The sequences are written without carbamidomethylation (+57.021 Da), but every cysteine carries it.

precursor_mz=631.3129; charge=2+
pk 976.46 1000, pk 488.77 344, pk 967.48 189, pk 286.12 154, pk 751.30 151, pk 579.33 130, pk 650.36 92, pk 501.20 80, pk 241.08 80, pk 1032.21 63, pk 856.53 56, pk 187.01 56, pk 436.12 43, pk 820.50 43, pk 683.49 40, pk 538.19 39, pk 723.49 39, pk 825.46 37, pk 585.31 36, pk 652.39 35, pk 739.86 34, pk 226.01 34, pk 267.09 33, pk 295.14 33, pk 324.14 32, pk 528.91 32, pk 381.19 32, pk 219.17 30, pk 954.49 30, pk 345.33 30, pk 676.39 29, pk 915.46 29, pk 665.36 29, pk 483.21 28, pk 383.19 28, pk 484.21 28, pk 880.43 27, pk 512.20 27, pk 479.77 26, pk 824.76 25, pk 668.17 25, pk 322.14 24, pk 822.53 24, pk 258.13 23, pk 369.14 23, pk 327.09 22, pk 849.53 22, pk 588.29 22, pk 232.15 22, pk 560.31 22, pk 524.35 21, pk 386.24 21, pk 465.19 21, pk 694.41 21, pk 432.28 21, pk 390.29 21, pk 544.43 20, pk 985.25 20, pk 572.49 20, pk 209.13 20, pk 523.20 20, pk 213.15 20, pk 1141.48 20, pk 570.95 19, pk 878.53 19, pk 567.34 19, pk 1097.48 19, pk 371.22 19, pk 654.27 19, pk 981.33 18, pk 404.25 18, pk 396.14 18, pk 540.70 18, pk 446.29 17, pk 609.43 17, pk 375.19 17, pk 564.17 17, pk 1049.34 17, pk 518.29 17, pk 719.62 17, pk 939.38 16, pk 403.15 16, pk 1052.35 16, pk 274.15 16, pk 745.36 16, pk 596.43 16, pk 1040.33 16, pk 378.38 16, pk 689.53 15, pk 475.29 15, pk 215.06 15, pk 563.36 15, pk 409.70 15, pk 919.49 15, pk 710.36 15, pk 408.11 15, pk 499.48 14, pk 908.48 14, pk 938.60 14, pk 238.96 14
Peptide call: DAVPQTAE[+14.0157]NFR (good)
Mass error: +1.1 ppm | Share of listed intensity explained: 48% | Backbone bonds with an ion: 8 of 10 | Neutral mass: 1260.611 Da | Order not fixed by the main ion series: D1-A2, F10-R11
Peaks accounted for: [(322.14, "y2 +FR"), (436.12, "y3 +N"), (579.33, "y4 +E[+14.0157]"), (650.36, "y5 +A"), (751.30, "y6 +T"), (976.46, "y8 +PQ"), (488.77, "y8(2+)"), (187.01, "b2 +DA"), (286.12, "b3 +V"), (383.19, "b4 +P"), (683.49, "b7 +QTA"), (665.36, "b7-18"), (258.13, "a3")]

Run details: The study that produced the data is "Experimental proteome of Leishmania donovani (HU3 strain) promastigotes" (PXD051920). Taxon: Leishmania donovani. Experimental condition: strain: HU3; material: promastigote cells; time: mid-logarithmic growth phase; medium: RPMI with 10% fetal bovine serum and hemin. The proteins were cleaved with trypsin. Measured on LTQ Orbitrap Velos. Expect fragment mass errors of up to 0.5 m/z.